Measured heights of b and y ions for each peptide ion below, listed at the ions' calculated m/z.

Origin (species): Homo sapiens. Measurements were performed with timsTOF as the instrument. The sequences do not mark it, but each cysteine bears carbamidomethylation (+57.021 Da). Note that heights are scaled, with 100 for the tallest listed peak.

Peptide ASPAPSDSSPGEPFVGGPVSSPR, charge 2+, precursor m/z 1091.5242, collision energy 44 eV
1) 327.166 100 b4
2) 359.204 70 y3
3) 626.278 47 b7
4) 713.310 61 b8
5) 800.342 37 b9
6) 855.468 38 y9
7) 897.395 56 b10
8) 1083.459 82 b12
9) 1099.589 22 y11
10) 1327.580 31 b14
11) 1540.691 62 b17
12) 1556.770 22 y16

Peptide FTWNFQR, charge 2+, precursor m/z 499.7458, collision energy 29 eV
1) 249.123 35 b2
2) 303.178 41 y2
3) 450.246 44 y3
4) 549.246 20 b4
5) 564.289 59 y4
6) 696.314 55 b5
7) 750.368 100 y5
8) 851.416 46 y6

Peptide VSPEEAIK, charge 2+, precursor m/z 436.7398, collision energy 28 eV
1) 260.197 23 y2
2) 331.234 15 y3
3) 460.277 23 y4
4) 589.319 68 y5
5) 686.372 100 y6
6) 726.367 23 b7
7) 773.404 39 y7

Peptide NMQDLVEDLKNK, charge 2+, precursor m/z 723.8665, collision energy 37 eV
1) 374.149 55 b3
2) 489.176 49 b4
3) 602.260 41 b5
4) 701.329 100 b6
5) 746.404 38 y6
6) 845.473 55 y7
7) 1201.642 95 y10

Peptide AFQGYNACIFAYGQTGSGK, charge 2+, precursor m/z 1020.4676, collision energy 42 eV
1) 449.235 42 y5
2) 567.256 52 b5
3) 634.315 41 y7
4) 752.336 53 b7
5) 797.379 100 y8
6) 868.416 72 y9
7) 912.367 40 b8
8) 1128.568 60 y11
9) 1172.519 36 b10
10) 1243.556 23 b11
11) 1288.599 23 y12
12) 1692.748 33 b15